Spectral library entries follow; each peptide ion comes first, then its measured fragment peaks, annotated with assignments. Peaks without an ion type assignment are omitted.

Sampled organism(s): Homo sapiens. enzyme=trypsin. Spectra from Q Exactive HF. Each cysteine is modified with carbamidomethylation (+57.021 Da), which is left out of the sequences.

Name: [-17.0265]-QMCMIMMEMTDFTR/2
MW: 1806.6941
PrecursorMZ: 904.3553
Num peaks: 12
133.044 8 imm C(cam)
403.110 100 b3
423.233 15 y3
534.153 19 b4
538.265 5 y4
639.312 6 y5
647.232 19 b5
770.352 15 y6
899.388 8 y7
1030.433 26 y8
1161.465 49 y9
1274.564 6 y10
Reliability: almost certain, 99%

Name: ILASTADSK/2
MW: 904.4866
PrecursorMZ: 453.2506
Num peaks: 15
129.102 79 y1-H2O
130.087 22 y1-NH3
147.113 24 y1
173.092 5 internal-TA
199.180 100 a2
216.134 4 y2-H2O
227.175 33 b2
234.145 45 y2
288.121 5 internal-TAD
349.171 21 y3
420.211 8 y4
521.255 16 y5
608.284 24 y6
679.324 68 y7
792.403 24 y8
Reliability: almost certain, 99%